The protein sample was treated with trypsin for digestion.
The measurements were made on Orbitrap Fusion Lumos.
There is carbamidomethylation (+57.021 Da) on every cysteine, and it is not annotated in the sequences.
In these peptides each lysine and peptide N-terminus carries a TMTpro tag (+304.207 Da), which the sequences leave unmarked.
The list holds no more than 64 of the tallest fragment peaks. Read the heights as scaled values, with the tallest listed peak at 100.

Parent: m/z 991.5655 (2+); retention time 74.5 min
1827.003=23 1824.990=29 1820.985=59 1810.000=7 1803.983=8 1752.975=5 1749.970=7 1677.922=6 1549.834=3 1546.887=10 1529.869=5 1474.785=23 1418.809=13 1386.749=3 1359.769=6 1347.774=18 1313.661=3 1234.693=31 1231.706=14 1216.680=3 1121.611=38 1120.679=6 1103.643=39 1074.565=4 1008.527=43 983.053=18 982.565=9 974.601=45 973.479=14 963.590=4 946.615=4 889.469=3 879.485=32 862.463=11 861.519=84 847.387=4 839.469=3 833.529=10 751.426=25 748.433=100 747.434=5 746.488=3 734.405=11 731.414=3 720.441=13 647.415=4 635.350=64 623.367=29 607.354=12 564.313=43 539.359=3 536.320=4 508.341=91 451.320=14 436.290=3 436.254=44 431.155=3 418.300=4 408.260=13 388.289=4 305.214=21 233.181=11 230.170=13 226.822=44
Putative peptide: MQALLLEQQDGK
Certainty: 0.75
Close rivals: MQALILEQQDGK (0.20)
Measured neutral mass: 1981.116 Da
Interpreted peaks, assuming the first: 305.214 [intact tag]; 408.260 [a1]; 436.254 [b1]; 451.320 [y1]; 508.341 [y2]; 536.320 [a2]; 564.313 [b2]; 607.354 [a3]; 623.367 [y3]; 635.350 [b3]; 720.441 [a4]; 731.414 [b4-NH3]; 734.405 [y4-NH3]; 748.433 [b4]; 751.426 [y4]; 861.519 [b5]; 862.463 [y5-NH3]; 879.485 [y5]; 974.601 [b6]; 982.565 [parent-H2O(2+)]; 983.053 [parent-NH3(2+)]; 1008.527 [y6]; 1103.643 [b7]; 1121.611 [y7]; 1216.680 [y8-H2O]; 1231.706 [b8]; 1234.693 [y8]; 1347.774 [y9]; 1359.769 [b9]; 1418.809 [y10]; 1474.785 [b10]; 1546.887 [y11]